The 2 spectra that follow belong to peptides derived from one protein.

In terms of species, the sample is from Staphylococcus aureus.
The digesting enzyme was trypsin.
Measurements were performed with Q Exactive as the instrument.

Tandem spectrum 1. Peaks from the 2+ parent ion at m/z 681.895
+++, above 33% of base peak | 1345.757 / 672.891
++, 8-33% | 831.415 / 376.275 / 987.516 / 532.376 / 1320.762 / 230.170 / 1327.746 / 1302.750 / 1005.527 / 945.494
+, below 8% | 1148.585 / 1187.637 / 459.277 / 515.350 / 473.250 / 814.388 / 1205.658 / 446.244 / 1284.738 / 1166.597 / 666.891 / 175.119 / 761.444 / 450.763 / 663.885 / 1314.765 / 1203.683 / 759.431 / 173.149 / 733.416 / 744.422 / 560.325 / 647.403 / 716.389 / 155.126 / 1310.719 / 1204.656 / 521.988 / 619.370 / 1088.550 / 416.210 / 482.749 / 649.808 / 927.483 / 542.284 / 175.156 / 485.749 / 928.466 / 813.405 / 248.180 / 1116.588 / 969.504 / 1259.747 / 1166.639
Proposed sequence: [+229.1629]-SERNDRK[+229.1629]
Chance of being right: 99%
Other candidates: none
Annotated peaks: 672.891 -> precursor-18^2+; 831.415 -> b5; 376.275 -> y1; 987.516 -> b6; 532.376 -> y2; 230.170 -> whole tag; 459.277 -> y5^2+; 515.350 -> y2-17; 814.388 -> b5-17; 446.244 -> b2; 761.444 -> y4; 450.763 -> y5-17^2+; 744.422 -> y4-17; 647.403 -> y3; 716.389 -> b4; 416.210 -> b5^2+; 485.749 -> b6-17^2+; 813.405 -> b5-18; 969.504 -> b6-18

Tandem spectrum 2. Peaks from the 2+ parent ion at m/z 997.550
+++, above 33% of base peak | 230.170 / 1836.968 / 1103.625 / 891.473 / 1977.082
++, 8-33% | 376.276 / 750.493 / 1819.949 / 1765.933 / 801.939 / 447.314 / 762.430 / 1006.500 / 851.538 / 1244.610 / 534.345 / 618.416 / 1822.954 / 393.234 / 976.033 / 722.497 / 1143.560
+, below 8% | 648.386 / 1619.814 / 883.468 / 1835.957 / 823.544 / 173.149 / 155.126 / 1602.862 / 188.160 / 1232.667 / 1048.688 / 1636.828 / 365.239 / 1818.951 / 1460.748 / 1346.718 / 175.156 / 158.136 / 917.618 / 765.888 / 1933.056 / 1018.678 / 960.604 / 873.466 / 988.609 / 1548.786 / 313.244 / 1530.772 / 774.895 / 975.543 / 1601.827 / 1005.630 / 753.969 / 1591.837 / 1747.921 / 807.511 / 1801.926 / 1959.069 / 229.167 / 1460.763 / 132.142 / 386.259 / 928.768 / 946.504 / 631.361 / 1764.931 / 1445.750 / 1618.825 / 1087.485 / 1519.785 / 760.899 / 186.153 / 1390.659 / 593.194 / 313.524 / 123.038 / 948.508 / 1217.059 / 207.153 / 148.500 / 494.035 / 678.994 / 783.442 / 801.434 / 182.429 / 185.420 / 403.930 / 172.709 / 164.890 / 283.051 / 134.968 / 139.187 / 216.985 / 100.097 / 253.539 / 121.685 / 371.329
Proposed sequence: [+229.1629]-YK[+229.1629]THDENNSAK[+229.1629]
Chance of being right: 99%
Other candidates: none
Annotated peaks: 230.170 -> whole tag; 1103.625 -> b5; 891.473 -> y6; 376.276 -> y1; 750.493 -> b2; 447.314 -> y2; 762.430 -> y5; 1006.500 -> y7; 851.538 -> b3; 1244.610 -> y9; 534.345 -> y3; 393.234 -> b1; 722.497 -> a2; 1143.560 -> y8; 648.386 -> y4; 823.544 -> a3; 1232.667 -> b6; 365.239 -> a1; 1460.748 -> b8; 1346.718 -> b7; 765.888 -> b9-17^2+; 873.466 -> y6-18; 1530.772 -> b9-17; 631.361 -> y4-17; 1618.825 -> b10; 801.434 -> y10^2+

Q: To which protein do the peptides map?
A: Small ribosomal subunit protein uS17 (rpsQ, Q99S30).

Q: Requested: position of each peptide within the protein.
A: SERNDRK (2-8), YKTHDENNSAK (46-56).

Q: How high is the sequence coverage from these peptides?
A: Residue count: 18 covered of 87 total (21%).